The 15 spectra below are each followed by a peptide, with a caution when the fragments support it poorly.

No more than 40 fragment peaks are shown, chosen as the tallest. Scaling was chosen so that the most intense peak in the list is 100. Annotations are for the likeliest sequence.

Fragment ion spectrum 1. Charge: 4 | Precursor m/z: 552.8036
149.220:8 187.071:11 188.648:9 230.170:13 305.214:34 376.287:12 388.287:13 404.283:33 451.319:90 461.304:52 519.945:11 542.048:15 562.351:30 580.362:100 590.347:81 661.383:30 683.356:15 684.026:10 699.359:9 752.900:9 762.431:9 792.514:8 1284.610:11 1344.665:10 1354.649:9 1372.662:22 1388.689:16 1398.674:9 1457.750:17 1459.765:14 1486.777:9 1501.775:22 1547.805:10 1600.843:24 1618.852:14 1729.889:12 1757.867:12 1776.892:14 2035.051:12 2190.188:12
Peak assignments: y1 +K[+304.2071] = 451.319; y2 +E = 580.362; y4 +LV = 792.514; y11 = 1547.805; y12 +A = 1618.852; b1 +[+304.2071]-V = 404.283; b2 +G = 461.304; b3 +E = 590.347; b4 +A = 661.383; b5 +T = 762.431; b14 = 1757.867; y12-H2O = 1600.843; y13-H2O = 1729.889; b11-H2O = 1398.674; a1 = 376.287; a3 = 562.351; internal GE = 187.071; tag ion = 305.214
Potential peptides: {"[+304.2071]-VGEATETALTTLVEK[+304.2071] and a calcium ion in place of two protons (+37.947 Da), position not fixed by the fragments": "90%"}
From protein: Sarcoplasmic/endoplasmic reticulum calcium ATPase 1 (Atp2a1, Q8R429)
Location: 437-451

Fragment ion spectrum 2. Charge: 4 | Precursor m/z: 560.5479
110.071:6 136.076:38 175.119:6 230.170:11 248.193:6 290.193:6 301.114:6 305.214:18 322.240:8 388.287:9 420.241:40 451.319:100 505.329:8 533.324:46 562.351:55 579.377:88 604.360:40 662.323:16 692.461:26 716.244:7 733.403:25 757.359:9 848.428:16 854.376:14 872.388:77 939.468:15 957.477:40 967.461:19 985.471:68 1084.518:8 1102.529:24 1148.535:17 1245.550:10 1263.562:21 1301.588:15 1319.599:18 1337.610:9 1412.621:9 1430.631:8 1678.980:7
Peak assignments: y1 +K[+304.2071] = 451.319; y2 +Q = 579.377; y2 2+ = 290.193; y3 +L = 692.461; b1 +[+304.2071]-D = 420.241; b2 +L = 533.324; b3 +A = 604.360; b4 +E[+23.9581] = 757.359; b5 +D = 872.388; b6 +L = 985.471; b7 +Y = 1148.535; b8 +D = 1263.562; y2-NH3 = 562.351; b5-H2O = 854.376; b6-H2O = 967.461; b8-H2O = 1245.550; b10-H2O = 1430.631; a2 = 505.329; a6 = 957.477; internal DGQ = 301.114; immonium Y = 136.076; tag ion = 305.214
Potential peptides: {"[+304.2071]-DLAEDLYDGQVLQK[+304.2071] with an aluminium ion in place of three protons (+23.958 Da); the site is not settled": "90%"}
From protein: Alpha-parvin (Parva, Q9EPC1)
Location: 118-131

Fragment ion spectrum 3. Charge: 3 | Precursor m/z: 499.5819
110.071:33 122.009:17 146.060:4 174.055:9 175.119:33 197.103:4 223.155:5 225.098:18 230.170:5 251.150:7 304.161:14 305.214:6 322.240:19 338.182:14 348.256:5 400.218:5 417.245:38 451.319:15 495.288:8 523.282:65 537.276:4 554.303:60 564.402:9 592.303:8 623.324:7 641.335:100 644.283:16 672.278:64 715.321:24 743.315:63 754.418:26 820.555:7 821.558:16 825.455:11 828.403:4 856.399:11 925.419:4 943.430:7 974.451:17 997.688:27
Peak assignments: y1 +R = 175.119; y2 +E = 304.161; y3 +L = 417.245; y4 +H = 554.303; y5 +S = 641.335; y6 +L = 754.418; y7 +A = 825.455; y8 +C[+45.9877] = 974.451; b1 +[+304.2071]-W[+31.9898] = 523.282; b2 +C[+45.9877] = 672.278; b3 +A = 743.315; b4 +L = 856.399; b5 +S = 943.430; y3-NH3 = 400.218; y4-NH3 = 537.276; y5-H2O = 623.324; b5-H2O = 925.419; a1 = 495.288; a2 = 644.283; a3 = 715.321; a4 = 828.403; internal SH-CO = 197.103; internal HL-CO = 223.155; internal SH = 225.098; internal HL = 251.150; internal LSH = 338.182; immonium H = 110.071; tag ion = 305.214
Potential peptides: {"[+304.2071]-W[+31.9898]C[+45.9877]ALSHLER": "40%", "other": "60%"}

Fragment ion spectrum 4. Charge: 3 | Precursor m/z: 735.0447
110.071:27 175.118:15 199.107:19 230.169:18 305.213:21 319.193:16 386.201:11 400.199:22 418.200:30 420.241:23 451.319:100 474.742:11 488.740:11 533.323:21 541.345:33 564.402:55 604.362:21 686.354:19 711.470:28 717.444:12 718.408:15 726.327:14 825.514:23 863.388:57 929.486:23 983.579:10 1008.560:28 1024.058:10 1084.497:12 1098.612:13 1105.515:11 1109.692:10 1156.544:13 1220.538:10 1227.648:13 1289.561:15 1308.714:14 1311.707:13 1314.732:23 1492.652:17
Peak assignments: y1 +K[+304.2071] = 451.319; y2 +I = 564.402; y3 +F = 711.470; y4 +N = 825.514; y6 +SA = 983.579; y7 +D = 1098.612; y8 +E = 1227.648; b3 +[+304.2071]-EEM[+31.9898] = 726.327; b4 +H = 863.388; b5 2+ +L = 488.740; b6 +E = 1105.515; b7 +D = 1220.538; b10 +SAN = 1492.652; b8-H2O = 1289.561; immonium H = 110.071; tag ion = 305.213
Potential peptides: {"[+304.2071]-EEM[+31.9898]HLEDSANFIK[+304.2071]": "85%", "other": "15%"}
Calculated monoisotopic mass: 2202.1124 Da
Bonds covered: 9 of 12
From protein: Sarcoplasmic/endoplasmic reticulum calcium ATPase 2 (Atp2a2, O55143)
Location: 573-585

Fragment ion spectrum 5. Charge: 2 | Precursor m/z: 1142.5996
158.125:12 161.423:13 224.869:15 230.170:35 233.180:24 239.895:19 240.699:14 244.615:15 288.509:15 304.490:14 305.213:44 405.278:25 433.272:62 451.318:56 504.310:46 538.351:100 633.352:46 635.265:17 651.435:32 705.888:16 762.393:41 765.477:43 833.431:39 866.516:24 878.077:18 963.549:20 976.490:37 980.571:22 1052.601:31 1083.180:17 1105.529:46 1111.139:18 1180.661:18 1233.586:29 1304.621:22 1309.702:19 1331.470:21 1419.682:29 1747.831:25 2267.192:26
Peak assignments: y1 +K[+304.2071] = 451.318; y2 +S = 538.351; y3 +L = 651.435; y4 +N = 765.477; y5 +T = 866.516; y6 +N = 980.571; b1 +[+304.2071]-Q = 433.272; b2 +A = 504.310; b3 +E = 633.352; b4 +E = 762.393; b5 +A = 833.431; b6 +E[+14.0157] = 976.490; b7 +E = 1105.529; b8 +Q = 1233.586; b9 +A = 1304.621; y6-NH3 = 963.549; a1 = 405.278; tag ion = 305.213
Potential peptides: {"[+304.2071]-QAEEAE[+14.0157]EQANTNLSK[+304.2071]": "90%"}
Calculated monoisotopic mass: 2283.1840 Da
Bonds covered: 14 of 14

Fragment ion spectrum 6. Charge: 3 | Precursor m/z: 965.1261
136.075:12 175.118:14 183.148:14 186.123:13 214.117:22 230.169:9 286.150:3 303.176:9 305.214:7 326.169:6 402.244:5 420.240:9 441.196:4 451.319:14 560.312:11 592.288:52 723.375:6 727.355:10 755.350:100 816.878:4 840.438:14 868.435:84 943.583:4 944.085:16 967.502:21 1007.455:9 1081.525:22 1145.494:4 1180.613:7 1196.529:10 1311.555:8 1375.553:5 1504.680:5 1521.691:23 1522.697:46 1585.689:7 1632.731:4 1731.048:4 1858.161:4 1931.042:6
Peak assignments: y1 +R = 175.118; y2 +Q = 303.176; y3 +V = 402.244; y5 +GT = 560.312; y6 +Y = 723.375; y9 +GW[+31.9898]M[+15.9949] = 1145.494; y11 +DD = 1375.553; y13 +PI = 1585.689; b1 +[+304.2071]-D = 420.240; b3 +GD = 592.288; b4 +Y = 755.350; b5 +I = 868.435; b6 +V = 967.502; b8 +NV = 1180.613; y2-NH3 = 286.150; y10-CH4SO = 1196.529; y11-CH4SO = 1311.555; y13-CH4SO = 1521.691; a4 = 727.355; a5 = 840.438; internal VN-CO = 186.123; internal VN = 214.117; internal PID = 326.169; internal PIDD = 441.196; immonium Y = 136.075; tag ion = 305.214
Potential peptides: {"[+304.2071]-DGDYIVNVQPIDDGW[+31.9898]M[+15.9949]YGTVQR": "85%", "other": "15%"}
Calculated monoisotopic mass: 2892.3561 Da
Bonds covered: 14 of 21
From protein: LIM zinc-binding domain-containing Nebulette (Nebl, Q9DC07)
Location: 233-254

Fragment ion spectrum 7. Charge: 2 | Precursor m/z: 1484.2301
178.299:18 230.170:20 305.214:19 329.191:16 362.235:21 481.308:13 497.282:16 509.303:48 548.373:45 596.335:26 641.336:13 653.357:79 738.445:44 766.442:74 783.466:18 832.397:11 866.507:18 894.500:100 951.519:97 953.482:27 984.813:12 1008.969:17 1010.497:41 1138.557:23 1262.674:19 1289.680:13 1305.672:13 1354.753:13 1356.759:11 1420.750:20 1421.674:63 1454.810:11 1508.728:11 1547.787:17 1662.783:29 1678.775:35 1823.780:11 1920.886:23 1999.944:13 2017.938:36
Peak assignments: y3 +GPR = 329.191; y5 +PA = 497.282; y7 +SG = 641.336; y11 = 953.482; y12 +G = 1010.497; y13 +Q = 1138.557; y16 +PGE = 1421.674; y19 +P[+15.9949]GS = 1678.775; y23 2+ = 1008.969; b1 +[+304.2071]-G = 362.235; b2 +F = 509.303; b3 +S = 596.335; b4 +G = 653.357; b5 +L = 766.442; b6 +Q = 894.500; b7 +G = 951.519; b11 = 1289.680; a2 = 481.308; a5 = 738.445; a6 = 866.507; tag ion = 305.214
Potential peptides: {"[+304.2071]-GFSGLQGPPGSP[+15.9949]GSPGEQGPSGASGPAGPR": "35%", "[+304.2071]-GFSGLQGPP[+15.9949]GSPGSPGEQGPSGASGPAGPR": "35%", "other": "30%"}

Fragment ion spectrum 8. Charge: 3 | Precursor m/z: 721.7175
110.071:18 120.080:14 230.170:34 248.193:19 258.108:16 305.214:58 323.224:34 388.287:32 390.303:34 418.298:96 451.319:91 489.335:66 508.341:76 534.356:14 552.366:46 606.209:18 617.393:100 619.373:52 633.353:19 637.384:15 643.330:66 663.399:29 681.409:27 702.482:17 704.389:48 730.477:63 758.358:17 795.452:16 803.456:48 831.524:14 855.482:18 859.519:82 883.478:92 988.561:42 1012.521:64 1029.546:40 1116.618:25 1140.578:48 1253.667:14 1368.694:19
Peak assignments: y1 +K[+304.2071] = 451.319; y2 +T = 552.366; y3 +E = 681.409; y4 +N = 795.452; b1 +[+304.2071]-I = 418.298; b2 +A = 489.335; b3 +Q = 617.393; b4 +L = 730.477; b5 +E[+23.9581] = 883.478; b6 +E = 1012.521; b7 +Q = 1140.578; b8 +L = 1253.667; b9 +D = 1368.694; y2-H2O = 534.356; y3-H2O = 663.399; a1 = 390.303; a4 = 702.482; a5 = 855.482; internal EQ = 258.108; tag ion = 305.214
Potential peptides: {"[+304.2071]-IAQLEEQLDNETK[+304.2071] with an aluminium ion in place of three protons (+23.958 Da); the site is not settled": "90%"}
From protein: Myosin-9 (Myh9, Q8VDD5)
Location: 1816-1828

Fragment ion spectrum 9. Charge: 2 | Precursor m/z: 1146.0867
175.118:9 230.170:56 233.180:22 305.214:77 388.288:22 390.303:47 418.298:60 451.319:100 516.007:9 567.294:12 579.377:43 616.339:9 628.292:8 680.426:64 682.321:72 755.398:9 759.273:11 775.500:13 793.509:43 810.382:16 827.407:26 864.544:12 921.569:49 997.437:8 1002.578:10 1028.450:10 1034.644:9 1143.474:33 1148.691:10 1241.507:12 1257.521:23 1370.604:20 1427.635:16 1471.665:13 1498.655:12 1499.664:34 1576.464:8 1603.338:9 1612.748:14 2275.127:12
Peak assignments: y1 +K[+304.2071] = 451.319; y2 +Q = 579.377; y3 +T = 680.426; y4 +L = 793.509; y5 +A = 864.544; y6 +G = 921.569; y7 +L = 1034.644; y8 +N = 1148.691; b1 +[+304.2071]-I = 418.298; b2 +C[+45.9877] = 567.294; b3 +D = 682.321; b4 +Q = 810.382; b5 +W[+31.9898] = 1028.450; b6 +D = 1143.474; b7 +N = 1257.521; b8 +L = 1370.604; b9 +G = 1427.635; b10 +A = 1498.655; y4-H2O = 775.500; a1 = 390.303; tag ion = 305.214
Potential peptides: {"[+304.2071]-IC[+45.9877]DQW[+31.9898]DNLGALTQK[+304.2071]": "40%", "other": "60%"}

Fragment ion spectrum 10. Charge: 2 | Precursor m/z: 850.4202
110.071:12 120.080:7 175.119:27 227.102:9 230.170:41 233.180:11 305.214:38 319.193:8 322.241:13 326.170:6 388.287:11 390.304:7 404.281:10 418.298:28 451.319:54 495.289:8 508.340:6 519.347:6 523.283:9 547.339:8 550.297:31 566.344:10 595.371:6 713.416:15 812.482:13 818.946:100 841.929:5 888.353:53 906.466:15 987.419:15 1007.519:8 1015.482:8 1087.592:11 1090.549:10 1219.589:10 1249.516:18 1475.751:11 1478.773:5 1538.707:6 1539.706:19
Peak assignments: y1 +K[+304.2071] = 451.319; y2 +D = 566.344; y3 +F = 713.416; y4 +V = 812.482; b1 +[+304.2071]-W[+31.9898] = 523.283; b4 +C[+45.9877]TD = 888.353; b5 +V = 987.419; b7 +FD = 1249.516; a1 = 495.289; immonium F = 120.080; tag ion = 305.214
Potential peptides: {"[+304.2071]-W[+31.9898]C[+45.9877]TDVFDK[+304.2071]": "40%", "other": "60%"}

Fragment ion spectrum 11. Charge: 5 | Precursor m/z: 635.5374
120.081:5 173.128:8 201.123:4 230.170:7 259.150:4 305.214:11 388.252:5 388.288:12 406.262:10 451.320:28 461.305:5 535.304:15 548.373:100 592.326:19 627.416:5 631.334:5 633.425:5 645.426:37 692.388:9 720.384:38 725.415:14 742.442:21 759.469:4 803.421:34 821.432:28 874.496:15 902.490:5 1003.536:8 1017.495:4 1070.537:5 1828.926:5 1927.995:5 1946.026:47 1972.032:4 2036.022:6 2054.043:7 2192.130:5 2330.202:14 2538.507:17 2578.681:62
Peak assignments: y1 +K[+304.2071] = 451.320; y2 +P = 548.373; y3 +P = 645.426; y4 +N = 759.469; y12 = 2054.043; b1 +[+304.2071]-T = 406.262; b2 +E = 535.304; b3 +G = 592.326; b5 +GA = 720.384; b6 +T = 821.432; y3-H2O = 627.416; y4-NH3 = 742.442; y12-H2O = 2036.022; b4-H2O = 631.334; b6-H2O = 803.421; b7-H2O = 902.490; b8-H2O = 1003.536; a5 = 692.388; internal TV-CO = 173.128; internal TV = 201.123; internal TVK[+304.2071] = 633.425; immonium F = 120.081; tag ion = 305.214
Potential peptides: {"[+304.2071]-TEGGATVTVK[+304.2071]DDQVFSM[+15.9949]NPPK[+304.2071] and an aluminium ion in place of three protons (+23.958 Da), position not fixed by the fragments": "90%"}
From protein: Myosin-4 (Myh4, Q5SX39)
Location: 64-84

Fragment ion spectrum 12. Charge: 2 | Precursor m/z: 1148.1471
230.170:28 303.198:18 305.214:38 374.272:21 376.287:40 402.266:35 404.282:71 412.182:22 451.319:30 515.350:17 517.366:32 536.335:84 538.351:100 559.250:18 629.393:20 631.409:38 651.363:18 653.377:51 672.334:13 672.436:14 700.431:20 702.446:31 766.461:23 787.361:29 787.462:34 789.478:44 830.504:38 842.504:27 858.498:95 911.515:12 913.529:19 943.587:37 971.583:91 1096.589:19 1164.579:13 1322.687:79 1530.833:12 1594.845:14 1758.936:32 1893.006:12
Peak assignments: no ion series assigned
Potential peptides: no confident match

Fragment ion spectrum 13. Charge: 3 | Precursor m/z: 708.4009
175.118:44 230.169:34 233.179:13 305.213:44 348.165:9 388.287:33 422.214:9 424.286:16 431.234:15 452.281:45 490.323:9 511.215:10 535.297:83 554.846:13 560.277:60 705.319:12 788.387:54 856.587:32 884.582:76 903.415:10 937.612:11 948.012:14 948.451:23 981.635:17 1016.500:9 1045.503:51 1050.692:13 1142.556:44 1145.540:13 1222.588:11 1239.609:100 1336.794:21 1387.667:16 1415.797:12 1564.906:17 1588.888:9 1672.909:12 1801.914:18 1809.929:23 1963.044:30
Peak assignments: y1 +R = 175.118; y3 +GW[+3.9949] = 422.214; y4 +I = 535.297; y8 = 948.451; y9 +P = 1045.503; y10 +P = 1142.556; y11 +P = 1239.609; b1 +[+304.2071]-F = 452.281; b2 +K[+304.2071] = 884.582; b3 +P = 981.635; b9 = 1588.888; y2-NH3 = 348.165; y11-NH3 = 1222.588; a1 = 424.286; a2 = 856.587; internal PPNSD = 511.215; tag ion = 305.213
Potential peptides: {"[+304.2071]-FK[+304.2071]PPPPNSDIGW[+3.9949]R": "90%"}
Calculated monoisotopic mass: 2122.1821 Da
Bonds covered: 8 of 12
From protein: Glutamate--cysteine ligase catalytic subunit (Gclc, P97494)
Location: 411-423

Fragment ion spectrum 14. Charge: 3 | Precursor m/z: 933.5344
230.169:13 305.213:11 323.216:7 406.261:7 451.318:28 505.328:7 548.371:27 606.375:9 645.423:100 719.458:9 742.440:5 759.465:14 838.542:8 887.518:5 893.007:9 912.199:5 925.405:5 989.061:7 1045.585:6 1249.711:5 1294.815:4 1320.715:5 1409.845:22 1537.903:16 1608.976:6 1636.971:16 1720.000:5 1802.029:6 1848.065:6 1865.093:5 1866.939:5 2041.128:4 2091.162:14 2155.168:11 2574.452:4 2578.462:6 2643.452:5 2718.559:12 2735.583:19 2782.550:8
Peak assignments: y1 +K[+304.2071] = 451.318; y2 +P = 548.371; y3 +P = 645.423; y3 2+ = 323.216; y4 +N = 759.465; y5 +Q = 887.518; b1 +[+304.2071]-T = 406.261; b2 +V = 505.328; b3 +T = 606.375; b4 +I = 719.458; b6 +K[+304.2071]E[+14.0157] = 1294.815; b7 +D = 1409.845; b8 +Q = 1537.903; b9 +V = 1636.971; y4-NH3 = 742.440; b10-CH4SO = 1720.000; b11-CH4SO = 1848.065; a9 = 1608.976; prec-CH4SO 3+ = 912.199; tag ion = 305.213
Potential peptides: {"[+304.2071]-TVTIK[+304.2071]E[+14.0157]DQVM[+15.9949]QQNPPK[+304.2071]": "80%", "[+304.2071]-TVTIK[+304.2071]ED[+14.0157]QVM[+15.9949]QQNPPK[+304.2071]": "10%"}
From protein: Myosin-6 (Myh6, Q02566)
Location: 68-83

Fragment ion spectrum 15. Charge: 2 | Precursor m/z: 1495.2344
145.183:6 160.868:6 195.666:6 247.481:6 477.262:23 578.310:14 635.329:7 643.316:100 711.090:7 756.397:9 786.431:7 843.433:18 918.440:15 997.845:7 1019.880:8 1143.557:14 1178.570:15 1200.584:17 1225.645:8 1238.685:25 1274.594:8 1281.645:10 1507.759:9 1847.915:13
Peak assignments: y6 = 643.316; y7 +I = 756.397; y8 +S = 843.433; y13 = 1281.645; b2 +[+304.2071]-GD = 477.262; b3 +T = 578.310; b4 +G = 635.329; b7 +P[+15.9949]P[+15.9949]G = 918.440; b9 +PQ = 1143.557; b10 +G = 1200.584
Potential peptides: {"[+304.2071]-GDTGP[+15.9949]P[+15.9949]GPQGP[+15.9949]P[+15.9949]GPQGPNGLSIPGEQGR": "15%", "[+304.2071]-GDTGP[+15.9949]P[+15.9949]GPQGPP[+15.9949]GP[+15.9949]QGPNGLSIPGEQGR": "15%", "other": "70%"}

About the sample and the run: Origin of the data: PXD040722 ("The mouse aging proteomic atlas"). Sample organism: Mus musculus. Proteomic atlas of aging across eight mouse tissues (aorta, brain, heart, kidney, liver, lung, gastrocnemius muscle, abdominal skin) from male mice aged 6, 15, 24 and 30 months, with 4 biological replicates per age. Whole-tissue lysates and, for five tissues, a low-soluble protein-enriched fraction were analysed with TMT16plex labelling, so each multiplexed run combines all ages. Digested with trypsin. The spectra were recorded on Orbitrap Fusion Lumos.